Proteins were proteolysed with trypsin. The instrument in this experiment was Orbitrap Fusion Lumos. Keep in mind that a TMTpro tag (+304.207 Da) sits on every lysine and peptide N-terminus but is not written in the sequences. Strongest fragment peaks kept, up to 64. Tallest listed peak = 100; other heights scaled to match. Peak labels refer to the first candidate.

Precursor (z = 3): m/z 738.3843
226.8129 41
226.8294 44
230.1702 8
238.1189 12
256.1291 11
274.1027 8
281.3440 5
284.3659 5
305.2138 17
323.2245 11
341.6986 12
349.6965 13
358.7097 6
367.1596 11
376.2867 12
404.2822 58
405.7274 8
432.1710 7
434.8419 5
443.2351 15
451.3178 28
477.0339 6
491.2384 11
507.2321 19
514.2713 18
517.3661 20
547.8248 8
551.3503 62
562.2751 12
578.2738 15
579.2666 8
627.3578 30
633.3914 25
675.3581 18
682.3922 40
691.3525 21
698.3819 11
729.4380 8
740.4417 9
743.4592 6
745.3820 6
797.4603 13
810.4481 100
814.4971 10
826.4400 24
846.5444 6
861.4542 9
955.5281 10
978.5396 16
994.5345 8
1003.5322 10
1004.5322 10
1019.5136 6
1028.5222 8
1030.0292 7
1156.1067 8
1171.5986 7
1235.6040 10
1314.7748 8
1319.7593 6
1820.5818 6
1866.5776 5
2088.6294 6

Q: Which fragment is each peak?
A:
  507.2321 y5
  578.2738 y6
  691.3525 y7
  861.4542 y9
  1019.5136 y11
  1235.6040 y13
  404.2822 b1
  551.3503 b2
  682.3922 b3
  810.4481 b4
  978.5396 b6
  443.2351 y5-64
  514.2713 y6-64
  627.3578 y7-64
  740.4417 y8-64
  797.4603 y9-64
  955.5281 y11-64
  1171.5986 y13-64
  376.2867 a1
  238.1189 int. PAS-18
  256.1291 int. PAS
  274.1027 int. SEG
  305.2138 intact tag

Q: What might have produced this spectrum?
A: VFMQPASEGTGIIAGGAM(ox)R
Conf.: confident, 99%

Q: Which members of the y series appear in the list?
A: y5, y6, y7, y9, y11 and y13.

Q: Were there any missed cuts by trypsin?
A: No site was missed.